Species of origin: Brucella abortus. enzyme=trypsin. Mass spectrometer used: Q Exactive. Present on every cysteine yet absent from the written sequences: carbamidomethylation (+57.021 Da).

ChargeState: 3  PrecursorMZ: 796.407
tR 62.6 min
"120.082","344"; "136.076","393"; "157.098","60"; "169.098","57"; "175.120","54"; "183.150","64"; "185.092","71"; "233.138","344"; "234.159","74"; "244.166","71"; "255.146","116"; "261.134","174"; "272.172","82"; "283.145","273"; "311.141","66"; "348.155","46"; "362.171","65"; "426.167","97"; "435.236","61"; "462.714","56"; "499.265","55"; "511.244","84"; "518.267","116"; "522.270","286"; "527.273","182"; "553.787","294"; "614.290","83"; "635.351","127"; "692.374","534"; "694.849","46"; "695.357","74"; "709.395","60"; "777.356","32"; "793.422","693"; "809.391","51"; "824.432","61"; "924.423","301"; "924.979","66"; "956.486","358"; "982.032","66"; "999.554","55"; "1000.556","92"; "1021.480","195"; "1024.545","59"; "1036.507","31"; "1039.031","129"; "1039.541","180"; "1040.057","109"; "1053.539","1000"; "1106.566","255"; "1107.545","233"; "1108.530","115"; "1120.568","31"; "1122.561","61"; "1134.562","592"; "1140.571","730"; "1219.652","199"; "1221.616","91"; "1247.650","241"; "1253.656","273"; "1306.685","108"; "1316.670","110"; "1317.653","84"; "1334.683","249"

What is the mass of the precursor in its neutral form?
Subtract 1.00728 from the m/z and multiply the result by 3: 2386.199 Da.

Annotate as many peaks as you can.
imm F 120.08 | imm Y 136.08 | SP-CO internal 157.10 | y1 175.12 | SP internal 185.09 | y2-NH3 255.15 | y2 272.17 | a2 283.15 | b2 311.14 | SPY internal 348.16 | PYT internal 362.17 | b3 426.17 | y3 435.24 | b7++ 462.71 | DLNR internal 499.27 | b8++ 511.24 | y9-H2O++ 518.27 | y4 522.27 | y9++ 527.27 | y5 635.35 | y6 692.37 | y7 793.42 | b6 809.39 | b7 924.42 | y16++ 924.98 | y8 956.49 | b8 1021.48 | y9-NH3 1036.51 | y18++ 1039.03 | y18++ isotope 1039.54 | y9 1053.54 | a9 1106.57 | y19++ 1120.57 | y10-H2O 1122.56 | b9 1134.56 | y10 1140.57 | a10 1219.65 | b10 1247.65 | y11 1253.66 | a11 1306.69 | b11-H2O 1316.67 | b11-NH3 1317.65 | b11 1334.68

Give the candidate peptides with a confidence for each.
FYDLNRDPIISPYTGISYPR (confident)